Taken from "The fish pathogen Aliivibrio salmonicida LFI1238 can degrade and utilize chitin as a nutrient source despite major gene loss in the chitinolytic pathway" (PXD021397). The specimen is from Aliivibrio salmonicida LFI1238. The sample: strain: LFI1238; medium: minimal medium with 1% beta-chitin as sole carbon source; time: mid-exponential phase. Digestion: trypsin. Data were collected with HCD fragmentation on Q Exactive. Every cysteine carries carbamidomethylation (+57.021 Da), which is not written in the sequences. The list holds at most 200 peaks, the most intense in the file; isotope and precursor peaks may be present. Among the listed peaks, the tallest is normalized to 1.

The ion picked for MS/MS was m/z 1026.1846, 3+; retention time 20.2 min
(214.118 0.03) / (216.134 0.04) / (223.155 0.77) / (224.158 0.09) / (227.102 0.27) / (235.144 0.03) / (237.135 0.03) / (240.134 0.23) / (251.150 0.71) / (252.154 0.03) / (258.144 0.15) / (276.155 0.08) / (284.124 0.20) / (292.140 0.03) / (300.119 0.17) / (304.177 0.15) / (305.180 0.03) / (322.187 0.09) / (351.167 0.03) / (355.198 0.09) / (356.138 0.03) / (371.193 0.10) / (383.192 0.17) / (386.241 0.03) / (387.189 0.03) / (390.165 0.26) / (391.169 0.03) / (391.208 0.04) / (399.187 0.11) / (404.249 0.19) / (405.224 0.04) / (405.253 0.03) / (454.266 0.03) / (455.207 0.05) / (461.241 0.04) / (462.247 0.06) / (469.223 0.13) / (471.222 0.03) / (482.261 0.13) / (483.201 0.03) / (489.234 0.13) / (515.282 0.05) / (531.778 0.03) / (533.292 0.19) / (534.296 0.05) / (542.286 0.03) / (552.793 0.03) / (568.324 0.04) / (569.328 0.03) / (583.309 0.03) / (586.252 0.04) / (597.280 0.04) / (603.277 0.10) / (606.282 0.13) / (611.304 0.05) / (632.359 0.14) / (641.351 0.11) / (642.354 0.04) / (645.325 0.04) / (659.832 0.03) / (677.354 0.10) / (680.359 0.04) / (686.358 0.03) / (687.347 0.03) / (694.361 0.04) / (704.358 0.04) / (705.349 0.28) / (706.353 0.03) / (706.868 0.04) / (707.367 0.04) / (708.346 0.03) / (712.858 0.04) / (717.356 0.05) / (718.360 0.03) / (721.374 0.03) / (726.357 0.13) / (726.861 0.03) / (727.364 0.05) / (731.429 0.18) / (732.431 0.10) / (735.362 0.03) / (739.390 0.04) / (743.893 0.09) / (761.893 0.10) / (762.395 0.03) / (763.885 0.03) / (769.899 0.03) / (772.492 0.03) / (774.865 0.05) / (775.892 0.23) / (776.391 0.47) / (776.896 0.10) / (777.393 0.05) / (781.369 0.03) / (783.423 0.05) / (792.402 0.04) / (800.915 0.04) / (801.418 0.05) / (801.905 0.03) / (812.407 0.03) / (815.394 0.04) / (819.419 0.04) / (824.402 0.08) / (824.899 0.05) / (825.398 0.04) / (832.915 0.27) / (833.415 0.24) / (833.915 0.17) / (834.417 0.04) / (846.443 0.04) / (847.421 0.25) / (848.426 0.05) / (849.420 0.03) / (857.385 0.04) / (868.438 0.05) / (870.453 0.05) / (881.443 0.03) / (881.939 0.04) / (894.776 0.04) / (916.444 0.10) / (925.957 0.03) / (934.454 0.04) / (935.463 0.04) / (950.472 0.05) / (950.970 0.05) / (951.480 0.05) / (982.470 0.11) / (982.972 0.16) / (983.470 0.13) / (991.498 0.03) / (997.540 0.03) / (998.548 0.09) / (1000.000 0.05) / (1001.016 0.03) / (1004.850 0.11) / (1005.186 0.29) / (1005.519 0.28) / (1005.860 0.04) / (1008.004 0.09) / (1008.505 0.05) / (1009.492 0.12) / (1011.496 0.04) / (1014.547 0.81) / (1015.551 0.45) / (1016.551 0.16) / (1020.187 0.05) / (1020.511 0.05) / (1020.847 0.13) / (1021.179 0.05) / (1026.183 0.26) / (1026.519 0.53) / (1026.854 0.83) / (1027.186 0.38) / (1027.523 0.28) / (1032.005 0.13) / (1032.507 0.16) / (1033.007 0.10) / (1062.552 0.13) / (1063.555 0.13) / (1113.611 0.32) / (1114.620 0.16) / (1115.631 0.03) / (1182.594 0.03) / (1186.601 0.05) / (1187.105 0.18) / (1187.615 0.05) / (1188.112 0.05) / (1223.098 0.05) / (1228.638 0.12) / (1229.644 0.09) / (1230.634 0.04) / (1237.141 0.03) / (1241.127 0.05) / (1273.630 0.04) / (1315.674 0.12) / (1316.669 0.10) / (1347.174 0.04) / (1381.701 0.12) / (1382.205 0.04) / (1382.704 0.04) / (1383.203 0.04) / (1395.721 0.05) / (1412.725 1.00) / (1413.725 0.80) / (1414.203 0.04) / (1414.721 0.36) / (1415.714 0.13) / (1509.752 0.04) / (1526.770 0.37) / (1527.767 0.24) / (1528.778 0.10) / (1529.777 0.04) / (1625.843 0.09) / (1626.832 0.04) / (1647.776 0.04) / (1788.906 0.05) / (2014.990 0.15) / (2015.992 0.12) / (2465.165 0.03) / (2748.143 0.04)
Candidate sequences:
#1 HIAM[Oxidation]HVAASKPEYVNPSDVPADVVEKEK, 99%
Formula: C135H214N36O44S
Precursor mass error: -0.5 ppm
Backbone bonds with an ion: 22 of 27
Source protein: Elongation factor Ts (tsf, B6EK56)
Peak assignments:
m/z 214.118: int(VN)
m/z 216.134: int(SK)
m/z 223.155: a2
m/z 224.158: a2 M+1
m/z 227.102: int(PE)
m/z 237.135: int(HV)
m/z 251.150: b2
m/z 252.154: b2 M+1
m/z 258.144: y2-H2O
m/z 276.155: y2
m/z 284.124: int(PAD)
m/z 300.119: int(PSD)
m/z 304.177: b3-H2O
m/z 305.180: b3-H2O M+1
m/z 322.187: b3
m/z 355.198: int(KPE)
m/z 356.138: int(AM[Oxidation]H)
m/z 383.192: int(DVPA)
m/z 386.241: y3-H2O
m/z 387.189: int(EKE)
m/z 390.165: int(PEY)
m/z 391.169: int(PEY) M+1
m/z 399.187: int(PSDV)
m/z 404.249: y3
m/z 405.224: b4-CH4SO
m/z 405.253: y3 M+1
m/z 455.207: int(AM[Oxidation]HV)
m/z 469.223: b4
m/z 482.261: int(PADVV)
m/z 489.234: int(PEYV)
m/z 515.282: y4-H2O
m/z 531.778: b10^2
m/z 533.292: y4
m/z 534.296: y4 M+1
m/z 542.286: b5-CH4SO
m/z 603.277: int(PEYVN)
m/z 606.282: b5
m/z 611.304: int(PADVVE)
m/z 632.359: y5
m/z 641.351: b6-CH4SO
m/z 642.354: b6-CH4SO M+1
m/z 677.354: a6
m/z 705.349: b6
m/z 706.353: b6 M+1
m/z 706.868: y13^2
m/z 707.367: y13^2 M+1
m/z 717.356: b13-H2O^2
m/z 726.357: b13^2
m/z 726.861: b13^2 M+1
m/z 727.364: b13^2 M+2
m/z 731.429: y6
m/z 732.431: y6 M+1
m/z 763.885: y14^2
m/z 775.892: b14^2
m/z 776.391: b7
m/z 777.393: b7 M+1
m/z 783.423: b8-CH4SO
m/z 824.402: b15-NH3^2
m/z 824.899: b15-NH3^2 M+1
m/z 825.398: b15-NH3^2 M+2
m/z 832.915: b15^2
m/z 833.415: b15^2 M+1
m/z 833.915: b15^2 M+2
m/z 834.417: b15^2 M+3
m/z 847.421: b8
m/z 848.426: b8 M+1
m/z 870.453: b9-CH4SO
m/z 881.443: b16^2
m/z 881.939: b16^2 M+1
m/z 916.444: b9-H2O
m/z 934.454: b9
m/z 935.463: b9 M+1
m/z 950.472: y17-H2O^2
m/z 950.970: y17-H2O^2 M+1
m/z 951.480: y17-H2O^2 M+2
m/z 982.470: b18^2
m/z 982.972: b18^2 M+1
m/z 983.470: b18^2 M+2
m/z 998.548: b10-CH4SO
m/z 1004.850: precursor-CH4SO^3
m/z 1005.186: precursor-CH4SO^3 M+1
m/z 1005.519: precursor-CH4SO^3 M+2
m/z 1005.860: precursor-CH4SO^3 M+3
m/z 1008.004: y18^2
m/z 1008.505: y18^2 M+1
m/z 1014.547: y9
m/z 1015.551: y9 M+1
m/z 1016.551: y9 M+2
m/z 1020.187: precursor-H2O^3
m/z 1026.183: precursor^3
m/z 1026.519: precursor^3 M+1
m/z 1026.854: precursor^3 M+2
m/z 1027.186: precursor^3 M+3
m/z 1032.005: b19^2
m/z 1032.507: b19^2 M+1
m/z 1033.007: b19^2 M+2
m/z 1062.552: b10
m/z 1063.555: b10 M+1
m/z 1113.611: y10
m/z 1114.620: y10 M+1
m/z 1115.631: y10 M+2
m/z 1186.601: y22^2
m/z 1223.098: b23^2
m/z 1228.638: y11
m/z 1229.644: y11 M+1
m/z 1315.674: y12
m/z 1316.669: y12 M+1
m/z 1412.725: y13
m/z 1413.725: y13 M+1
m/z 1414.721: y13 M+2
m/z 1415.714: y13 M+3
m/z 1509.752: y14-NH3
m/z 1526.770: y14
m/z 1527.767: y14 M+1
m/z 1528.778: y14 M+2
m/z 1529.777: y14 M+3
m/z 1625.843: y15
m/z 1788.906: y16
m/z 2014.990: y18
m/z 2015.992: y18 M+1